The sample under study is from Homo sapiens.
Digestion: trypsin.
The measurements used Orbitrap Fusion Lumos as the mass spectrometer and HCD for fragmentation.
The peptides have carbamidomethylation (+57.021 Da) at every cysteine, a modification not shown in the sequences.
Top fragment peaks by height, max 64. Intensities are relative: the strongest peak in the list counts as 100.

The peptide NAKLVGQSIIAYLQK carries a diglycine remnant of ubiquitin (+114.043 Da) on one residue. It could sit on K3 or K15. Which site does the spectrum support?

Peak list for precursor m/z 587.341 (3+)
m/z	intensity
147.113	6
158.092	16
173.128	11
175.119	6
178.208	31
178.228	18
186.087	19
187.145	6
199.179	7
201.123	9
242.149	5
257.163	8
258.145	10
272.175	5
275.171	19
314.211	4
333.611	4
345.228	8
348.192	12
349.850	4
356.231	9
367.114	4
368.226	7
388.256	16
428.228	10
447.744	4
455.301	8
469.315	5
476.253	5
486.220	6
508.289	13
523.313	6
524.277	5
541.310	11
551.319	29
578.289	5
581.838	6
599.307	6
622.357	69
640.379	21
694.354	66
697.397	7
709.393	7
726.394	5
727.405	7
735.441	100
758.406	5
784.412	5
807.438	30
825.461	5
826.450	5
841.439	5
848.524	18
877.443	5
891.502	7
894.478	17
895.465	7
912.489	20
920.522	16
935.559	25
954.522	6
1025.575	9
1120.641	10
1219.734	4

Checked against y4 at 551.319, y5 at 622.357 and y6 at 735.441: K3 fits, no fit for K15. So it is K3: NAK[GG]LVGQSIIAYLQK.

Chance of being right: 99%
Assignments:
  735.441 y6
  622.357 y5
  551.319 y4
  935.559 y8
  640.379 b5
  912.489 b8
  186.087 b2
  275.171 y2
  848.524 y7
  894.478 b8-H2O
  158.092 a2
  388.256 y3
  348.192 internal IAY
  173.128 internal SI-CO
  541.310 b4
  1120.641 y10
  428.228 b3
  258.145 y2-NH3
  356.231 internal K[GG]L
  1025.575 b9
  201.123 internal SI
  455.301 internal K[GG]LV
  257.163 y2-H2O
  895.465 b8-NH3
  697.397 b6
  368.226 y6^2
  523.313 y9-H2O^2
  147.113 y1
  242.149 internal LQ
  476.253 internal AYLQ
  524.277 b4-NH3
  825.461 b7
  447.744 b8-H2O^2